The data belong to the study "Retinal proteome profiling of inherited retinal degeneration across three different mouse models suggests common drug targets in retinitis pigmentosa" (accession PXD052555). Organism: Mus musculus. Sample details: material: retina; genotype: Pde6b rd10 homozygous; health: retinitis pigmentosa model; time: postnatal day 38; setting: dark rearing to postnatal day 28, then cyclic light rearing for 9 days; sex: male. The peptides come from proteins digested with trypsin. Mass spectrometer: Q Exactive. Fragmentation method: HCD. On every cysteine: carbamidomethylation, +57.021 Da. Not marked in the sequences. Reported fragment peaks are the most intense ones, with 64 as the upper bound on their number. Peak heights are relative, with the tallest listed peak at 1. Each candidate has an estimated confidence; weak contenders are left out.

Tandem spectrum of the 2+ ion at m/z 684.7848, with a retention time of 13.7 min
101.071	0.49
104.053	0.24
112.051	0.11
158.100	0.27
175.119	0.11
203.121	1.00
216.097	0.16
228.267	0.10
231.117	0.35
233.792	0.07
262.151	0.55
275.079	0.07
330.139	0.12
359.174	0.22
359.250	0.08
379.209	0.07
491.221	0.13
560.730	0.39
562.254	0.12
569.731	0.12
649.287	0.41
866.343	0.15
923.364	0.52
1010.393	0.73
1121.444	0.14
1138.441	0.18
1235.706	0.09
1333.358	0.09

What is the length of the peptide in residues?
It contains 13 residues.

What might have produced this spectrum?
1. MVQSGGCSANDSR: secure

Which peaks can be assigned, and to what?
101.071	immonium Q
104.053	immonium M
175.119	y1
203.121	a2
216.097	internal QS
231.117	b2
262.151	y2
275.079	internal GGC
330.139	internal QSGG
359.174	b3
491.221	y4
560.730	y11-H2O^2
562.254	y5
569.731	y11^2
649.287	y6
866.343	y8
923.364	y9
1010.393	y10
1121.444	y11-NH3
1138.441	y11

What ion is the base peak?
m/z 203.121 corresponds to a2, i.e. the first 2 residues (MV), charge 1+, minus CO.

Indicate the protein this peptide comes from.
Calcium-dependent secretion activator 1 (Cadps, Q80TJ1), residues 194 to 206.

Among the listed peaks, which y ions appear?
y1, y2, y4, y5, y6, y8, y9, y10 and y11.

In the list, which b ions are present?
b2 and b3.